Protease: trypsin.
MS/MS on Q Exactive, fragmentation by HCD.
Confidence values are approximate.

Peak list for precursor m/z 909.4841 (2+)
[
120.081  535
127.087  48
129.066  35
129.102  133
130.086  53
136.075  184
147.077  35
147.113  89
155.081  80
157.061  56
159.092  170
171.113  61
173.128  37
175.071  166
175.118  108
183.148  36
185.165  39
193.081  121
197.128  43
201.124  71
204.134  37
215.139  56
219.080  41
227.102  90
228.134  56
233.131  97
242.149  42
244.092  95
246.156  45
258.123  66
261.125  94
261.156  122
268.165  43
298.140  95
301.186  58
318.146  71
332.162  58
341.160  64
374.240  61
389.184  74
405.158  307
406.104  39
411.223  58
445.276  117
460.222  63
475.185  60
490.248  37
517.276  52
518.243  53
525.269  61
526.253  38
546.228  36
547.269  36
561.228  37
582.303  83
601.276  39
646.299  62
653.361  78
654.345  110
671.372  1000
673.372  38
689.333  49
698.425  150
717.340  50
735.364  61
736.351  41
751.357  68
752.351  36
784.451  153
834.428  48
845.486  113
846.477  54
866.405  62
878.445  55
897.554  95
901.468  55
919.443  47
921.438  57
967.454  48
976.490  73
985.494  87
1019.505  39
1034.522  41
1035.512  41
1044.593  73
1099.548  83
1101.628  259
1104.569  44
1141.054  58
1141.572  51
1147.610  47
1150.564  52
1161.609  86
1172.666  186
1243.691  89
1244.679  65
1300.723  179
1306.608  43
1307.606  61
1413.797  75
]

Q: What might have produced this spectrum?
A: WAM[Oxidation]LGAAGFIIPEALNK 0.99

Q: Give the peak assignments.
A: 120.081 is imm F; 129.066 is internal-GA; 129.102 is y1-H2O; 130.086 is y1-NH3; 147.113 is y1; 159.092 is imm W; 171.113 is internal-LG; 219.080 is internal-AM[Oxidation]; 227.102 is internal-PE; 228.134 is internal-LN; 233.131 is internal-M[Oxidation]L-CO; 242.149 is internal-LGA; 258.123 is b2; 261.125 is internal-M[Oxidation]L; 261.156 is y2; 298.140 is internal-PEA; 318.146 is internal-M[Oxidation]LG; 332.162 is internal-AM[Oxidation]L; 341.160 is b3-CH4SO; 374.240 is y3; 389.184 is internal-AM[Oxidation]LG; 405.158 is b3; 411.223 is internal-IPEA; 445.276 is y4; 490.248 is a4; 518.243 is b4; 525.269 is internal-PEALN; 582.303 is b6-CH4SO; 646.299 is b6; 653.361 is y6-H2O; 654.345 is y6-NH3; 671.372 is y6; 717.340 is b7; 784.451 is y7; 897.554 is y8; 921.438 is b9; 1034.522 is b10; 1044.593 is y9; 1101.628 is y10; 1147.610 is b11; 1172.666 is y11; 1243.691 is y12; 1300.723 is y13; 1413.797 is y14

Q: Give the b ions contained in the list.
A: b2, b3, b4, b6, b7, b9, b10 and b11.

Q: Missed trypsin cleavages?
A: No, none.